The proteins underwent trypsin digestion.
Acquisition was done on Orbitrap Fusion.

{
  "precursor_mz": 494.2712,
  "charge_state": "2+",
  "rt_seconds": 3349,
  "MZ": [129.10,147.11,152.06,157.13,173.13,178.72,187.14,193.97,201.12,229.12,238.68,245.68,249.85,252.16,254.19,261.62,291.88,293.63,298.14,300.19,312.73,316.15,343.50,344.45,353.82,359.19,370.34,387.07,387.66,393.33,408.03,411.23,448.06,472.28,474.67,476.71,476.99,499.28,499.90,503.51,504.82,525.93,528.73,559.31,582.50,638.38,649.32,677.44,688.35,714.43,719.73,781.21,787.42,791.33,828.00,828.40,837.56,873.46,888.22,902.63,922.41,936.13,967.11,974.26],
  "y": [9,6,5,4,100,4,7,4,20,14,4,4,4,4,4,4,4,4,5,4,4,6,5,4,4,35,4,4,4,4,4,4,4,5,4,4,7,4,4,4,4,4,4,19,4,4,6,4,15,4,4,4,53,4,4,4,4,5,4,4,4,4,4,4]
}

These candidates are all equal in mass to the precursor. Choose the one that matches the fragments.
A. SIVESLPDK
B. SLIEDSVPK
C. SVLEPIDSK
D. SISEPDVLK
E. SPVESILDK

SIVESLPDK, listed as A. Counting the matched b and y ions gives 8 for A, 3 for B, 4 for C, 3 for D and 1 for E.

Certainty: almost certain, 99%
Annotation: 173.13 is a2, 787.42 is y7, 359.19 is y3, 201.12 is b2, 559.31 is y5, 688.35 is y6, 229.12 is internal VE, 129.10 is y1-H2O, 147.11 is y1, 316.15 is internal VES, 472.28 is y4, 298.14 is internal VES-H2O, 300.19 is b3, 411.23 is b4-H2O